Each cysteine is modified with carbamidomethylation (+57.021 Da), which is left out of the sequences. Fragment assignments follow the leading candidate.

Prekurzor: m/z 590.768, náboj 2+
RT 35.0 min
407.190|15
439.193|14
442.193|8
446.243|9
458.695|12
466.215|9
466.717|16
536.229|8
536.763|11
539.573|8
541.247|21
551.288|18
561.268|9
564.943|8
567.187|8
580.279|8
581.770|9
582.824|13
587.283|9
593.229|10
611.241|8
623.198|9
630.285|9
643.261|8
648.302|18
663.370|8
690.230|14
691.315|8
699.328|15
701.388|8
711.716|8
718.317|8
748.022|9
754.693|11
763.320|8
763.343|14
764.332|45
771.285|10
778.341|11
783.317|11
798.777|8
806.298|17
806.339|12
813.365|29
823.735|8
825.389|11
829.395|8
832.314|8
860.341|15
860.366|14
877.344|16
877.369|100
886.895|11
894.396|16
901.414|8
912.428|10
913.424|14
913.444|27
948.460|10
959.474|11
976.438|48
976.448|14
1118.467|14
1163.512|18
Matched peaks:
446.243 b4
561.268 b5 +D
648.302 b6 +S
763.320 b7 +D
877.369 b8 +N
439.193 b8++
976.438 b9 +V
630.285 b6-H2O
699.328 b7-CH4SO
860.341 b8-NH3
581.770 precursor-H2O++
Top candidate: GLKM[Oxidation]DSDNVW
Posterior probability: 0.99
Not ruled out: -
Modified residues: oxidation on M4 | Calculated mass: 1179.5230 Da | Explained intensity: 28% | Backbone bonds with an ion: 6 of 9 | Measured neutral mass: 1179.521 Da | Stretches of unproven order: G1-M4

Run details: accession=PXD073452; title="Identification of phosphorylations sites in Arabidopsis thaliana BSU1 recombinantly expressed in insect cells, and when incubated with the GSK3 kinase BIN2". Source organism: Arabidopsis thaliana. Recombinant proteins run on SDS-PAGE, Coomassie-stained bands excised and digested with trypsin or chymotrypsin; nano-LC C18 reversed-phase separation with data-dependent MS/MS on a timsTOF Pro (PASEF) or Orbitrap Fusion (HCD, ion trap MS2). The proteins underwent chymotrypsin digestion.